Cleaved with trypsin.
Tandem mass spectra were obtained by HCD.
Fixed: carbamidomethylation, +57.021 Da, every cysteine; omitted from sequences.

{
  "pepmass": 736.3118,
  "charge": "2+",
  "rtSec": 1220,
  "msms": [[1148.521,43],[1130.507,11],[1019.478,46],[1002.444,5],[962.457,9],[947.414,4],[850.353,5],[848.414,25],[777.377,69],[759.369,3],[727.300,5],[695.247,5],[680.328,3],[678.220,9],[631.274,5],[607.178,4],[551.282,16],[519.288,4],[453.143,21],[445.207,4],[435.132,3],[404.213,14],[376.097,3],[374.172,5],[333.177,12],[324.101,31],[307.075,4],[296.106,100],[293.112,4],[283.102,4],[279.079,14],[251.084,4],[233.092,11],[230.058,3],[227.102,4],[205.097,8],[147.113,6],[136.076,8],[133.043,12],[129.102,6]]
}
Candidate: CYEGNAPEFAGEK
Certainty: 99%
Elemental formula: C63H90N16O23S; Calculated monoisotopic mass: 1470.6085 Da; Precursor mass error: +0.3 ppm; Backbone bonds with an ion: 10 of 12; Precursor neutral mass: 1470.609 Da; Order not fixed by the main ion series: C1-Y2, G11-E12
Annotated peaks: 129.102 (y1-H2O) | 133.043 (a1) | 136.076 (imm Y) | 147.113 (y1) | 227.102 (int(PE)) | 293.112 (int(YE)) | 296.106 (a2) | 324.101 (b2) | 333.177 (y3) | 374.172 (int(PEF)) | 404.213 (y4) | 435.132 (b3-H2O) | 445.207 (int(APEF)) | 453.143 (b3) | 551.282 (y5) | 607.178 (b5-NH3) | 631.274 (int(PEFAGE)) | 678.220 (b6-NH3) | 680.328 (y6) | 695.247 (b6) | 727.300 (prec-H2O++) | 759.369 (y7-H2O) | 777.377 (y7) | 848.414 (y8) | 962.457 (y9) | 1002.444 (y10-NH3) | 1019.478 (y10) | 1130.507 (y11-H2O) | 1148.521 (y11)